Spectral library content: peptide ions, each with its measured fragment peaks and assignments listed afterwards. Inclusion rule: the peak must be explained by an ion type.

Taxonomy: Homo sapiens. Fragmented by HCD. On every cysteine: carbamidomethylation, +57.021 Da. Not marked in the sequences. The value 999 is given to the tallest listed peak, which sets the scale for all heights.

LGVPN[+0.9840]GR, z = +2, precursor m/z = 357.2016
<peaks>
(143.1183, 34) (a2)
(157.1089, 12) (y1-H2O)
(158.0931, 35) (y1-NH3)
(171.1134, 163) (b2)
(175.1196, 69) (y1)
(185.0928, 12) (int. PN[+0.9840]-CO)
(213.0874, 31) (int. PN[+0.9840])
(215.1150, 44) (y2-NH3)
(222.6145, 183) (y4 2+)
(232.1412, 999) (y2)
(270.1814, 19) (b3)
(330.1425, 15) (y3-NH3)
(347.1684, 92) (y3)
(426.2106, 13) (y4-H2O)
(427.1947, 71) (y4-NH3)
(444.2216, 765) (y4)
(543.2908, 47) (y5)
(600.3120, 158) (y6)
</peaks>
Probability: 99%

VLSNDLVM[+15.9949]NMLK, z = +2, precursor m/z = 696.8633
<peaks>
(129.1024, 122) (y1-H2O)
(130.0863, 94) (y1-NH3)
(147.1127, 160) (y1)
(173.1281, 64) (int. LS-CO)
(185.1648, 999) (a2)
(201.1233, 160) (int. LS)
(202.0819, 109) (int. SN)
(213.1596, 416) (b2)
(260.1974, 80) (y2)
(262.0864, 81) (int. M[+15.9949]N)
(317.1087, 255) (int. SND)
(328.1862, 99) (int. DLV)
(391.2366, 65) (y3)
(393.1242, 81) (int. M[+15.9949]NM)
(430.1926, 94) (int. LSND)
(505.2794, 135) (y4)
(512.2374, 63) (b5-NH3)
(529.2624, 68) (b5)
(588.3184, 162) (y5-CH4SO)
(652.3154, 183) (y5)
(687.3861, 165) (y6-CH4SO)
(751.3832, 174) (y6)
(800.4684, 94) (y7-CH4SO)
(864.4760, 73) (y7)
(915.4962, 84) (y8-CH4SO)
(979.5021, 65) (y8)
(1116.5702, 162) (y10-CH4SO)
(1180.5663, 79) (y10)
</peaks>
Probability: 99%

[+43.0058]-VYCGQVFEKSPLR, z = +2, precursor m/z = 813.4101
<peaks>
(115.0867, 269) (a1)
(120.0810, 281) (F immonium)
(133.0433, 267) (C(cam) immonium)
(136.0755, 999) (Y immonium)
(143.0810, 213) (b1)
(175.1190, 516) (y1)
(306.1448, 184) (b2)
(324.1008, 193) (int. YC)
(346.1172, 281) (int. CGQ)
(385.2551, 283) (y3)
(472.2891, 340) (y4)
(509.1847, 218) (int. YCGQ)
(600.3845, 322) (y5)
(660.8373, 186) (y11 2+)
(729.4260, 229) (y6)
(742.3689, 197) (y12 2+)
(876.4916, 766) (y7)
(975.5635, 407) (y8)
(1160.6440, 572) (y10)
(1320.6770, 354) (y11)
</peaks>
Probability: 99%